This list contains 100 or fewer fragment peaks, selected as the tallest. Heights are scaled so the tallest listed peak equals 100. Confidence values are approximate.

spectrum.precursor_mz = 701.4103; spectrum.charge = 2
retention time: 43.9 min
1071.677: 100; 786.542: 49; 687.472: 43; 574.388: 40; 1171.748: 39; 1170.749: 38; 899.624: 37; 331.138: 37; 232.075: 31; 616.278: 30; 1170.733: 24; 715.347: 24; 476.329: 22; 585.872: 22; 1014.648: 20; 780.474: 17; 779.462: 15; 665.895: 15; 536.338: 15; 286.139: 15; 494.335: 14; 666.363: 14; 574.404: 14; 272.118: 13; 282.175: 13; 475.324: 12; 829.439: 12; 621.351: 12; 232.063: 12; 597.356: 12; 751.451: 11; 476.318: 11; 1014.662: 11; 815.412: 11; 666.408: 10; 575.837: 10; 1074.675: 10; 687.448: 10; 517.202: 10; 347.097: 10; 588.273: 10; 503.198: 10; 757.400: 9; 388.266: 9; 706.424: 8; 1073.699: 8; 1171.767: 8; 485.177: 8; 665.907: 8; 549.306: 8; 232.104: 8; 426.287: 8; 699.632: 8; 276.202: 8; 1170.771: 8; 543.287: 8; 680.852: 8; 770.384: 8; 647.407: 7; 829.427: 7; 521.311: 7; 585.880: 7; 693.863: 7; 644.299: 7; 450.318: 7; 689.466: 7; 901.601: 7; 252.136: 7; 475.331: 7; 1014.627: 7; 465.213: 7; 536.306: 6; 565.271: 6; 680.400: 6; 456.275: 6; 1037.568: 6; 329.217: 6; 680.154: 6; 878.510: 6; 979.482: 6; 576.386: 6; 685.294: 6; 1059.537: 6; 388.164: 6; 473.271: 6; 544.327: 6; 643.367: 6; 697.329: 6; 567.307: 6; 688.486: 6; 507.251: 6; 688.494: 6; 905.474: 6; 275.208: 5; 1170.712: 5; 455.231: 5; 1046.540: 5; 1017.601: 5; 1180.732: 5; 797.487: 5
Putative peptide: AC[+57.0215]VGDLVIVSIKK
Confidence: very strong
Other candidates: nothing close
PTMs: carbamidomethylation on C2
Formula: C62H112N16O18S
Monoisotopic mass: 1400.8061 Da
Mass error: -0.1 ppm
Bond coverage: 10 of 12
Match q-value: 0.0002
Organism: Candidatus Lokiarchaeum
Observed mass: 1400.806 Da
Labelled peaks: 275.208 is y2+, 475.324 is y4+, 574.388 is y5+, 687.472 is y6+, 786.542 is y7+, 899.624 is y8+, 450.318 is y8++, 1014.662 is y9+, 1071.677 is y10+, 536.338 is y10++, 1170.749 is y11+, 585.880 is y11++, 665.895 is y12++, 232.075 is b2+, 331.138 is b3+, 388.164 is b4+, 503.198 is b5+, 616.278 is b6+, 715.347 is b7+, 485.177 is b5-H2O+, 697.329 is b7-H2O+, 286.139 is internal GDL, 329.217 is internal SIK, 1171.748 is y11+ M+1

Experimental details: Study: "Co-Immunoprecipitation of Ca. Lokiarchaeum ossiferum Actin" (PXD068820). Sample origin: Candidatus Lokiarchaeum ossiferum. The sample: material: formaldehyde-crosslinked cell lysate; treatment: anti-Lokiactin antibody pull-down; extract: immunoprecipitation, on-bead digest. For digestion, trypsin was used. Mass spectrometer: timsTOF HT.